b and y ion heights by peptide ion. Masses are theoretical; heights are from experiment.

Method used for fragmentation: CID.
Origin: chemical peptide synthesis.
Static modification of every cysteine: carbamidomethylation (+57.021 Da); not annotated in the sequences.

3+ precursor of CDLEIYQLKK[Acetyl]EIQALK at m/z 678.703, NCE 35
230.15 4 y4++
260.20 1 y2
276.06 13 b2
331.23 2 y3
389.15 15 b3
436.27 2 y7++
459.29 3 y4
500.31 11 y8++
518.19 10 b4
556.86 7 y9++
572.38 6 y5
582.29 1 b9++
620.88 9 y10++
631.28 6 b5
667.34 11 b10++
701.42 5 y6
702.42 58 y11++
731.87 2 b11++
758.96 71 y12++
788.41 1 b12++
794.34 2 b6
823.48 59 y13++
852.44 1 b13++
871.52 12 y7
880.02 100 y14++
887.96 5 b14++
922.40 2 b7
937.54 14 y15++
944.50 2 b15++
999.62 3 y8
1035.48 3 b8
1112.70 2 y9

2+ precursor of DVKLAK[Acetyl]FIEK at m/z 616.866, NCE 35
215.10 2 b2
276.16 13 y2
343.20 14 b3
349.22 1 b6++
389.24 14 y3
422.75 1 b7++
445.77 32 y7++
456.28 24 b4
479.29 1 b8++
509.82 4 y8++
527.32 18 b5
536.31 30 y4
543.81 1 b9++
559.35 13 y9++
697.42 23 b6
706.41 51 y5
777.45 100 y6
844.49 18 b7
890.53 78 y7
957.58 39 b8
1018.63 1 y8
1086.62 44 b9

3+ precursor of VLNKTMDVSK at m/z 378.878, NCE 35
147.11 1 y1
213.16 17 b2
224.62 3 y4++
228.15 7 b4++
234.14 6 y2
278.68 4 b5++
290.14 4 y5++
327.20 1 b3
333.21 12 y3
340.67 17 y6++
344.20 14 b6++
401.71 5 b7++
404.72 3 y7++
448.24 41 y4
451.24 2 b8++
455.30 3 b4
461.74 100 y8++
494.76 1 b9++
518.28 21 y9++
556.35 3 b5
579.28 9 y5
680.33 6 y6
687.39 1 b6

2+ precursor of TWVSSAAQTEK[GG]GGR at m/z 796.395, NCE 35
232.14 1 y2
288.13 32 b2
289.16 28 y3
387.20 14 b3
445.23 4 y7++
474.23 4 b4
480.75 4 y8++
516.27 4 y9++
531.30 40 y4
559.78 6 y10++
561.27 4 b5
603.30 24 y11++
632.30 13 b6
652.83 89 y12++
660.34 37 y5
680.83 2 b12++
703.34 11 b7
745.87 14 y13++
761.39 74 y6
831.40 10 b8
889.45 64 y7
932.45 8 b9
960.49 100 y8
1031.52 37 y9
1061.49 7 b10
1118.55 42 y10
1205.59 84 y11
1303.63 25 b11
1304.66 30 y12
1360.65 4 b12
1417.67 7 b13

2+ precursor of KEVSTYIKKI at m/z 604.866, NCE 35
258.14 4 b2
260.20 22 y2
354.68 1 b6++
357.21 7 b3
388.29 10 y3
411.22 2 b7++
444.25 3 b4
476.30 3 y8++
501.38 3 y4
539.32 100 b9++
540.82 22 y9++
545.29 2 b5
664.44 4 y5
708.36 6 b6
765.49 4 y6
821.44 24 b7
852.52 11 y7
949.54 42 b8
951.59 26 y8
1080.63 18 y9

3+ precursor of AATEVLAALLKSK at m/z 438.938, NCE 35
143.08 3 b2
422.29 3 y8++
472.24 8 b5
536.34 3 y10++
586.87 100 y11++
622.38 5 y12++

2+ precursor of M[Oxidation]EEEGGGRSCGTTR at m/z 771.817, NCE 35
276.17 2 y2
277.09 2 b2
406.13 8 b3
434.24 9 y4
475.19 3 b9++
504.74 86 y10++
535.17 2 b4
555.20 1 b10++
569.26 49 y11++
594.27 10 y5
634.24 100 b12++
681.30 31 y6
684.76 10 b13++
698.30 14 y13++
862.34 18 b8
894.42 1 y8
949.37 5 b9
951.44 4 y9
1008.46 10 y10
1109.40 6 b10
1137.51 2 y11
1166.42 3 b11
1267.47 4 b12
1368.52 15 b13
1395.59 3 y13

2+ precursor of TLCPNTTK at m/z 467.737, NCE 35
215.14 21 b2
360.67 50 y6++
375.17 10 b3
417.21 3 y7++
560.30 45 y5
720.33 100 y6

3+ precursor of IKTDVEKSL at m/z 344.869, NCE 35
132.10 4 y1
219.13 2 y2
229.63 21 b4++
238.64 2 y4++
242.19 5 b2
279.17 30 b5++
288.17 13 y5++
396.21 12 y7++
451.25 14 b8++
458.26 28 b4
460.26 100 y8++
476.27 53 y4
557.33 7 b5
575.34 8 y5

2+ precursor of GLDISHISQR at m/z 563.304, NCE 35
171.11 4 b2
175.12 3 y1
286.14 32 b3
303.18 5 y2
320.68 10 y5++
364.20 15 y6++
390.21 54 y3
399.22 4 b4
412.22 3 b8++
420.74 32 y7++
478.25 56 y8++
486.26 12 b5
503.29 36 y4
534.79 7 y9++
623.31 15 b6
640.35 52 y5
727.38 100 y6
736.40 34 b7
823.43 5 b8
840.47 10 y7
951.49 6 b9
955.50 14 y8

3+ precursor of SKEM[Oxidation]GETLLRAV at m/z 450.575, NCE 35
189.12 5 y2
216.13 7 b2
229.66 5 y4++
286.20 18 y5++
336.72 23 y6++
339.64 20 b6++
345.22 23 y3
390.17 16 b7++
401.25 11 y7++
429.76 7 y8++
458.31 100 y4
492.21 5 b4
503.25 16 b9++
567.79 5 y10++
571.39 16 y5
581.30 16 b10++
616.82 20 b11++
672.44 16 y6
678.28 14 b6
779.32 7 b7